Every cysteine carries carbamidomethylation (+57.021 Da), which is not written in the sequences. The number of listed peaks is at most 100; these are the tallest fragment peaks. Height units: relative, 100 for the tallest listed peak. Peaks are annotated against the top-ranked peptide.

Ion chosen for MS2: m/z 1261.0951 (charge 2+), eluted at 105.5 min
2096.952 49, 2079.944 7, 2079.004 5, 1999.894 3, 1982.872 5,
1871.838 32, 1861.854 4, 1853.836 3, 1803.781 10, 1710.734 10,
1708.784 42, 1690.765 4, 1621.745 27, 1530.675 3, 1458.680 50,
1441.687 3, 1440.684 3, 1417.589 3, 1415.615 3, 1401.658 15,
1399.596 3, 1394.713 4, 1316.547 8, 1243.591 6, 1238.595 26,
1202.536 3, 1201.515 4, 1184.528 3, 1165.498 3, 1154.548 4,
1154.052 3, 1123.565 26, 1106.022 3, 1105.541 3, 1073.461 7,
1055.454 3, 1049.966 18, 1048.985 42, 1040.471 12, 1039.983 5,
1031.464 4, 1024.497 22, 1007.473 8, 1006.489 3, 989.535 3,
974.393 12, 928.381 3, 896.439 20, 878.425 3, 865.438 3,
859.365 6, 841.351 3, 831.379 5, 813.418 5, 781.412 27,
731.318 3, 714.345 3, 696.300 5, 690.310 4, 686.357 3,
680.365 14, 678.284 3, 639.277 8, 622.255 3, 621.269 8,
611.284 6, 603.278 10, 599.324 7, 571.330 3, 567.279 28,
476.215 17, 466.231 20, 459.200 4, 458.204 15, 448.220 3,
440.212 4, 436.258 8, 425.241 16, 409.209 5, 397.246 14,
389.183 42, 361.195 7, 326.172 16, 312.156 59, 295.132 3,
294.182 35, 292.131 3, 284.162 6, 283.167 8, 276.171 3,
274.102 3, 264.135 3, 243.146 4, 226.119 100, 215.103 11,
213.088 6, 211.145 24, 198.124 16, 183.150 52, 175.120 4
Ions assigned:
y2 +FK	294.182
y3 +D	409.209
y4 +G	466.231
y5 +T	567.279
y6 +L	680.365
y7 +T	781.412
y8 +D	896.439
y9 +Q	1024.497
y10 +V	1123.565
y11 +D	1238.595
y12 +Y	1401.658
y13 +G	1458.680
y14 +Y	1621.745
y15 +S	1708.784
y16 +Y	1871.838
y17 +Q	1999.894
y18 +P	2096.952
y18 2+	1048.985
y20 2+ +PL	1154.052
b2 +VD	215.103
b3 +P	312.156
b4 +L	425.241
b7 +PQY	813.418
y2-H2O	276.171
y4-H2O	448.220
y8-H2O	878.425
y9-H2O	1006.489
y9-NH3	1007.473
y11-NH3 2+	611.284
y15-H2O	1690.765
y16-H2O	1853.836
y17-NH3	1982.872
y18-H2O 2+	1039.983
y18-NH3 2+	1040.471
a3	284.162
a4	397.246
int PL-CO	183.150
int PQ-CO	198.124
int PL	211.145
int DP	213.088
int PQ	226.119
int QY-CO	264.135
int TGD	274.102
int QY	292.131
int DPL	326.172
int PQY	389.183
int PLPQ	436.258
int PQYS	476.215
int PLPQY	599.324
int PQYSY	639.277
int PLPQYS	686.357
int PQYSYG	696.300
y20 2+ M+1	1154.548
Possible peptides:
#1 VDPLPQYSYGYDVQDTLTGDFK (99%)
Modified residues: none | Chemical formula: C115H165N25O39 | Bonds covered: 19 of 21 | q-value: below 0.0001 | Order taken from the database: V1-D2, F21-K22

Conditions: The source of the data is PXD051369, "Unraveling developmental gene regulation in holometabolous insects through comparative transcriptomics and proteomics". Sample source (organism): Bombyx mori. The proteins underwent trypsin digestion. Note that the data were acquired on Orbitrap Exploris 480 with HCD fragmentation.